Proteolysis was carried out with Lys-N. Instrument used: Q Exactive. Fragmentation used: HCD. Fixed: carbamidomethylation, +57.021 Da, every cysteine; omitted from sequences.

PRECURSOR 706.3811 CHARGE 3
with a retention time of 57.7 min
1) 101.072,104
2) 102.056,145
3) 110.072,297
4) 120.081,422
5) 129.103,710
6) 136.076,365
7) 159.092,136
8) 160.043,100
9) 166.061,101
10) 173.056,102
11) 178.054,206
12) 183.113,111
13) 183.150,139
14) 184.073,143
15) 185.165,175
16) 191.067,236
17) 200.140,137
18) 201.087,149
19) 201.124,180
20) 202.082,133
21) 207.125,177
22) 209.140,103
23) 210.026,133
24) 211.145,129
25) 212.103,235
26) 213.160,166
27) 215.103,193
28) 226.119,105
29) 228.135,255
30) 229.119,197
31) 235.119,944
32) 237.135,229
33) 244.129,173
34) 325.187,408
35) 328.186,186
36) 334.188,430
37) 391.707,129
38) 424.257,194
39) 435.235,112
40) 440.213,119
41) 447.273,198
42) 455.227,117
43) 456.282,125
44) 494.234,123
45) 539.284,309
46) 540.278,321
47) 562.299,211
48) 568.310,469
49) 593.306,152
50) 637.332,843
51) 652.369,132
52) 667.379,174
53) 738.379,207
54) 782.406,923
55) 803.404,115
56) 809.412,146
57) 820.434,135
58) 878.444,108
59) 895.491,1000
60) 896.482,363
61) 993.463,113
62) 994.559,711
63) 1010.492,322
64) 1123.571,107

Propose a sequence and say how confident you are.
KDPNIVDLVLNSATPHVIDG (prob. 99%)

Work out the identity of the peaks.
H immonium at 110.072 | y2-H2O at 173.056 | NS-H2O internal at 184.073 | IV-CO internal at 185.165 | y2 at 191.067 | NI-CO internal at 200.140 | DL-CO internal at 201.124 | NS internal at 202.082 | PH-CO internal at 207.125 | HV-CO internal at 209.140 | PN internal at 212.103 | IV internal at 213.160 | VD internal at 215.103 | b2-H2O at 226.119 | NI internal at 228.135 | DL internal at 229.119 | PH internal at 235.119 | HV internal at 237.135 | b2 at 244.129 | b6-H2O(2+) at 325.187 | IVD internal at 328.186 | PHV internal at 334.188 | b7(2+) at 391.707 | PNIV internal at 424.257 | TPHV internal at 435.235 | DPNI internal at 440.213 | PHVI internal at 447.273 | b4 at 455.227 | PNIVD internal at 539.284 | y5 at 540.278 | PHVID internal at 562.299 | b5 at 568.310 | y6 at 637.332 | PNIVDL internal at 652.369 | b6 at 667.379 | y7 at 738.379 | b7 at 782.406 | y8 at 809.412 | y9-H2O at 878.444 | b8 at 895.491 | y10-NH3 at 993.463 | b9 at 994.559 | y10 at 1010.492 | y11 at 1123.571

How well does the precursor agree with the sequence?
The calculated m/z comes out at 706.3794, for an error of +2.4 ppm.

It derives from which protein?
RRM domain-containing protein (A0A1I8JHD9), residues 66 to 85 (other genes whose proteins hold it: 2).